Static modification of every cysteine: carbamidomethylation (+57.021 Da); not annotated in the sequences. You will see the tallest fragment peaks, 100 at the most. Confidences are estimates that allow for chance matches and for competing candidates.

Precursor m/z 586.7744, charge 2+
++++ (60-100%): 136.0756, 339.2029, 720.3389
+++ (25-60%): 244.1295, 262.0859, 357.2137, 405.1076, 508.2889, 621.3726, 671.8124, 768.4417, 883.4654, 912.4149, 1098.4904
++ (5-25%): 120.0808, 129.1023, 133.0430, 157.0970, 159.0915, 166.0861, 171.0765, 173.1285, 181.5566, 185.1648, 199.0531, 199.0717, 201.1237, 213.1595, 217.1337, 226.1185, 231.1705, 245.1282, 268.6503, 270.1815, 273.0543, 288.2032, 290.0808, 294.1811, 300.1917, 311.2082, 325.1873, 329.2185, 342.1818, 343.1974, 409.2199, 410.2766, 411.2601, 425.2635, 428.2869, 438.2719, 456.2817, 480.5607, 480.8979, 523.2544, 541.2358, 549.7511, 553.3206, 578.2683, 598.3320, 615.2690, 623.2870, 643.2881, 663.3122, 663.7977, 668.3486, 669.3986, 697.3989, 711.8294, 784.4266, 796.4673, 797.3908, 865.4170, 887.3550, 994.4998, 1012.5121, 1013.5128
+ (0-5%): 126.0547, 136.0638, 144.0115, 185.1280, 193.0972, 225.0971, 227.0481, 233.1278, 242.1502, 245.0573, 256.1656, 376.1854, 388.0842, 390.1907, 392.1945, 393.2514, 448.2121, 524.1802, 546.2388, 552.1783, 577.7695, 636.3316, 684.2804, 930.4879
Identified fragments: y1 +F at 166.09, y3 +RS at 409.22, y4 +V at 508.29, y5 +L at 621.37, y6 +F at 768.44, y7 +D at 883.47, y8 +E at 1012.51, b2 +CE at 290.08, b3 +D at 405.11, b4 +F at 552.18, y3-NH3 at 392.19, y8-H2O at 994.50, a1 at 133.04, a2 at 262.09, a4 at 524.18, parent-H2O(2+) at 577.77, internal DFL at 376.19, imm(F) at 120.08, y8+i at 1013.51
Proposed peptide: CEDFLVRSF (confident, 99%)
Precursor error: +0.9 ppm
Share of listed intensity explained: 24%
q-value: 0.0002
Order not shown by the fragments: R7-S8
Probable co-eluting peptide: VGYPPFWDEDQHRL (3+, m/z 586.95): b2 at 157.10, y2 at 288.20, y3 at 425.26, y4 at 553.32, y5 at 668.35, y6 at 797.39, y7 at 912.41, y8 at 1098.49

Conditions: Sample source (organism): Homo sapiens. The study determines cryo-EM structures of assembled TDP-43 filaments from prefrontal cortex of individuals with type A FTLD-TDP. Mass spectrometry of the sarkosyl-insoluble, pronase-treated filament fraction was used to identify post-translational modifications of assembled TDP-43. The two runs are STAGE-tip fractions of chymotryptic digests; there is no control group. Protein cleavage by chymotrypsin. The fragmentation method was HCD, and the measurements were made on Orbitrap Eclipse.